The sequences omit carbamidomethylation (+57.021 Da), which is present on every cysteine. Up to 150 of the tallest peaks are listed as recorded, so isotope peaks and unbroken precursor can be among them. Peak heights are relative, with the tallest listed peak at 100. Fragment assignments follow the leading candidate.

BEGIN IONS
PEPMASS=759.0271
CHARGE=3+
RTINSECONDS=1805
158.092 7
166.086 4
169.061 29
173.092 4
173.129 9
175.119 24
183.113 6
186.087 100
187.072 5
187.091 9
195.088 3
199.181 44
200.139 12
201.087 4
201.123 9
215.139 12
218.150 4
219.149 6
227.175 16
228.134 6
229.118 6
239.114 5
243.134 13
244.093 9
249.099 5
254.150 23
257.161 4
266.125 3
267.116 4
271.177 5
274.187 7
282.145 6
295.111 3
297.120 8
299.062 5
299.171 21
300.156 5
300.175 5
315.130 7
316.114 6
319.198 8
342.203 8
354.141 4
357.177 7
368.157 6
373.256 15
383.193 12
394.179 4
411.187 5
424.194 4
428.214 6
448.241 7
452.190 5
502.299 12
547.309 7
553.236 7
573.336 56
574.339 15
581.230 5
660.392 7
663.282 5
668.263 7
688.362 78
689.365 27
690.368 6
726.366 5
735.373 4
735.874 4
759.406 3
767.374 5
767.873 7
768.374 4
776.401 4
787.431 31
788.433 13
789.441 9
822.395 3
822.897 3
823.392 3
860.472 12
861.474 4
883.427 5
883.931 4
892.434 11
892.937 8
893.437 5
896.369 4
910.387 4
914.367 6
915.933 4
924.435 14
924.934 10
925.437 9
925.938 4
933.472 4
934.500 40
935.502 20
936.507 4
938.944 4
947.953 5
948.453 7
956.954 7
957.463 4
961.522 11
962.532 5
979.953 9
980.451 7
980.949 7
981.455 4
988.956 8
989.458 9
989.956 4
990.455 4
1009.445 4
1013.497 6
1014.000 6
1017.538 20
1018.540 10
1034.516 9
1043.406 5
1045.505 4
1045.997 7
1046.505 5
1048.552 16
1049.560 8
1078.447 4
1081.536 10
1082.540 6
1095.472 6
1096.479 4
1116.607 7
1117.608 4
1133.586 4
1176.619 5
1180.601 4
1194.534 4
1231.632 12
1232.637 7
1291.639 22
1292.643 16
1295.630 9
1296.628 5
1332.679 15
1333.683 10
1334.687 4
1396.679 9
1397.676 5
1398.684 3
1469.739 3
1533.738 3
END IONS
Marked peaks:
m/z 175.119: y1
m/z 274.187: y2
m/z 373.256: y3
m/z 502.299: y4
m/z 573.336: y5
m/z 688.362: y6
m/z 787.431: y7
m/z 934.500: y8
m/z 1081.536: y9
m/z 1180.601: y10
m/z 1295.630: y11
m/z 1396.679: y12
m/z 1533.738: y13
m/z 767.374: y13 2+
m/z 924.435: y16 2+
m/z 988.956: y17 2+
m/z 1045.505: y18 2+
m/z 186.087: b2
m/z 299.171: b3
m/z 428.214: b4
m/z 1095.472: b10
m/z 1194.534: b11
m/z 257.161: y2-NH3
m/z 1017.538: y9-CH4SO
m/z 1116.607: y10-CH4SO
m/z 1231.632: y11-CH4SO
m/z 1332.679: y12-CH4SO
m/z 1469.739: y13-CH4SO
m/z 735.373: y13-CH4SO 2+
m/z 822.395: y14-H2O 2+
m/z 892.434: y16-CH4SO 2+
m/z 956.954: y17-CH4SO 2+
m/z 979.953: y17-H2O 2+
m/z 1013.497: y18-CH4SO 2+
m/z 169.061: b2-NH3
m/z 282.145: b3-NH3
m/z 411.187: b4-NH3
m/z 1078.447: b10-NH3
m/z 158.092: a2
m/z 271.177: a3
m/z 173.092: int(AE-CO)
m/z 187.072: int(EG)
m/z 200.139: int(NL-CO)
m/z 201.087: int(AE)
m/z 201.123: int(EV-CO)
m/z 215.139: int(LE-CO)
m/z 228.134: int(NL)
m/z 229.118: int(EV)
m/z 239.114: int(HT)
m/z 243.134: int(LE)
m/z 266.125: int(QH)
m/z 267.116: int(M(ox)F-CO)
m/z 295.111: int(M(ox)F)
m/z 297.120: int(GEQ-H2O)
m/z 300.156: int(LEG)
m/z 315.130: int(GEQ)
m/z 316.114: int(EGE)
m/z 354.141: int(HTD)
m/z 357.177: int(NLE)
m/z 394.179: int(VM(ox)F)
m/z 452.190: int(GEQH)
m/z 187.091: b2 13C
m/z 300.175: b3 13C
m/z 574.339: y5 13C
m/z 689.365: y6 13C
m/z 690.368: y6 13C2
m/z 735.874: y13-CH4SO 2+ 13C
m/z 767.873: y13 2+ 13C
m/z 768.374: y13 2+ 13C2
m/z 788.433: y7 13C
m/z 822.897: y14-H2O 2+ 13C
m/z 823.392: y14-H2O 2+ 13C2
m/z 892.937: y16-CH4SO 2+ 13C
m/z 893.437: y16-CH4SO 2+ 13C2
m/z 924.934: y16 2+ 13C
m/z 925.437: y16 2+ 13C2
m/z 925.938: y16 2+ 13C3
m/z 935.502: y8 13C
m/z 936.507: y8 13C2
m/z 957.463: y17-CH4SO 2+ 13C
m/z 980.451: y17-H2O 2+ 13C
m/z 980.949: y17-H2O 2+ 13C2
m/z 981.455: y17-H2O 2+ 13C3
m/z 989.458: y17 2+ 13C
m/z 989.956: y17 2+ 13C2
m/z 990.455: y17 2+ 13C3
m/z 1014.000: y18-CH4SO 2+ 13C
m/z 1018.540: y9-CH4SO 13C
m/z 1082.540: y9 13C
m/z 1096.479: b10 13C
m/z 1117.608: y10-CH4SO 13C
m/z 1232.637: y11-CH4SO 13C
m/z 1296.628: y11 13C
m/z 1333.683: y12-CH4SO 13C
m/z 1334.687: y12-CH4SO 13C2
m/z 1397.676: y12 13C
m/z 1398.684: y12 13C2
Peptide call: ANLEGEQHTDVM(ox)FVDAEVVR, 0.99
PTMs: oxidation on M12
Error: +0.4 ppm
Explained intensity: 71%
Bonds covered: 16 of 19
Protein: Transport protein (VSAL_I1004, B6EIP5)
Location: 244-263
Neutral mass: 2274.059 Da
Likely co-fragmented peptide: LIDQSTAEIVETAK, 2+, precursor 759.41. Ions: y2 218.150, b2 227.175, y3 319.198, b3 342.203, y4 448.241, y5 547.309, y6 660.392, y7 789.441, y8 860.472, y9 961.522, y10 1048.552, y11 1176.619, y12 1291.639

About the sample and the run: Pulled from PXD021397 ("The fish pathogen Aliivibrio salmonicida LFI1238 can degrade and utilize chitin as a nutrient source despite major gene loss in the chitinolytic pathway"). Organism(s): Aliivibrio salmonicida LFI1238. Sample conditions: strain: LFI1238; medium: minimal medium with 1% beta-chitin as sole carbon source; time: mid-exponential phase. Protease for the digest: trypsin. Data were collected with HCD fragmentation on Q Exactive.